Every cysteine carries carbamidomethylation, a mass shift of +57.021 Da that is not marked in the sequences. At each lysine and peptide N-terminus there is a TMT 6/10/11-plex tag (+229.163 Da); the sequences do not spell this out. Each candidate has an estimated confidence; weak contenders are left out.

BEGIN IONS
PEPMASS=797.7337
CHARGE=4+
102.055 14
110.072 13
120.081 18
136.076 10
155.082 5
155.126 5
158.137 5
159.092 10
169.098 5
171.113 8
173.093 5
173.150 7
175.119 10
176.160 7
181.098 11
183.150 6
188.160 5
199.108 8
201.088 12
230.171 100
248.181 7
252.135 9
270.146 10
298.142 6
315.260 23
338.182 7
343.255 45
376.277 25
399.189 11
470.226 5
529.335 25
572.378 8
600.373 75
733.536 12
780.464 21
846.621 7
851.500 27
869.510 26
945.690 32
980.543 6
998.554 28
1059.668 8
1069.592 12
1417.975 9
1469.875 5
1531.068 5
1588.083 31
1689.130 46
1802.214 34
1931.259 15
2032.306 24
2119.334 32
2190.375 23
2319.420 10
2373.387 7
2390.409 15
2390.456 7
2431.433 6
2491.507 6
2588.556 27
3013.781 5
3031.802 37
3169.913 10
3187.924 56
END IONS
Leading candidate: IWAPTAEASTELTGLKDVIKK, 99%
Modified residues: only the fixed ones
Elemental formula: C135[13C]16H251N29[15N]4O40
Calculated monoisotopic mass: 3186.9039 Da
Explained intensity: 82%
Backbone bonds with an ion: 19 of 20
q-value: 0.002
Protein: DDB1- and CUL4-associated factor 8 (DCAF8, Q5TAQ9)
Protein positions: 504-524
Neutral mass: 3186.906 Da
Order not shown by the fragments: K16-D17
Interpreted peaks: imm E (102.055), internal TA-H2O (155.082), imm W (159.092), internal AP (169.098), internal GL (171.113), internal TA (173.093), internal PT-H2O (181.098), internal PT (199.108), internal AE (201.088), intact tag (230.171), internal APT-H2O (252.135), internal APT (270.146), a1 (315.260), b1 (343.255), y1 (376.277), internal PTAE (399.189), internal PTAEA (470.226), b2 (529.335), a3 (572.378), b3 (600.373), y2 (733.536), b5-H2O (780.464), y3 (846.621), b6-H2O (851.500), b6 (869.510), y4 (945.690), b7-H2O (980.543), b7 (998.554), b8 (1069.592), y6 (1417.975), y7 (1531.068), y8 (1588.083), y9 (1689.130), y10 (1802.214), y11 (1931.259), y12 (2032.306), y13 (2119.334), y14 (2190.375), y15 (2319.420), y16 (2390.456), y17 (2491.507), y18 (2588.556), prec (3187.924)

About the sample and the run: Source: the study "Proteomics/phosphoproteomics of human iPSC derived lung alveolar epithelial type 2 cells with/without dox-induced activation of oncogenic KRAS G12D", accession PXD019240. Organism of origin: Homo sapiens. The digestion used trypsin. Instrument: Q Exactive HF-X. Charge deconvolution was applied to those fragments whose charge was readable.